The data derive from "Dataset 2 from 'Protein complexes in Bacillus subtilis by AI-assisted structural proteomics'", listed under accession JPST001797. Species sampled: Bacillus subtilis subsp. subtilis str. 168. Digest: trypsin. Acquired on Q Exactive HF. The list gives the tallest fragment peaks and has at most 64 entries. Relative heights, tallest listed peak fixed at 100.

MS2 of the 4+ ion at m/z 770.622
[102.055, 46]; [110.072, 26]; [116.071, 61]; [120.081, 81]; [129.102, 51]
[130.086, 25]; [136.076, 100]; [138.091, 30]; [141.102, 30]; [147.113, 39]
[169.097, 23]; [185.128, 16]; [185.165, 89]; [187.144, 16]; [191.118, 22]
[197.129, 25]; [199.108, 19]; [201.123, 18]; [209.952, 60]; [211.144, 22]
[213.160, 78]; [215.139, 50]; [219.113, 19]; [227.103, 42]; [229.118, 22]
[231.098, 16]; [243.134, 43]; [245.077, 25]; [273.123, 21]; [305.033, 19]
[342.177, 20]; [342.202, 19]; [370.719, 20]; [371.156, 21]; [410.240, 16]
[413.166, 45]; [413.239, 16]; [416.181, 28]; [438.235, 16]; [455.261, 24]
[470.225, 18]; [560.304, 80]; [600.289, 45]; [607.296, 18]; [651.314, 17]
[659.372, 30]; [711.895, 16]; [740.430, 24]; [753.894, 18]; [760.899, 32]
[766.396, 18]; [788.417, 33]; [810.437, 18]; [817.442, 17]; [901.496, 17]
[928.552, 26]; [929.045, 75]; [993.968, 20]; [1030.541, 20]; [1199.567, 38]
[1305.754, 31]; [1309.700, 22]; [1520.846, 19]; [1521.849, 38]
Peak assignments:
ion	m/z
Imm-E	102.055
Imm-H	110.072
Imm-F	120.081
y1-H2O	129.102
y1-NH3	130.086
Imm-Y	136.076
y1	147.113
a2	185.165
b2	213.160
b3	342.202
int PADE	413.166
b4	413.239
y10 2+	600.289
y10	1199.567
Candidate peptides: {"VLEAM(ox)GVDYIDESEVLTPADEEFHLNK": "tentative"}
Observed mass: 3078.459 Da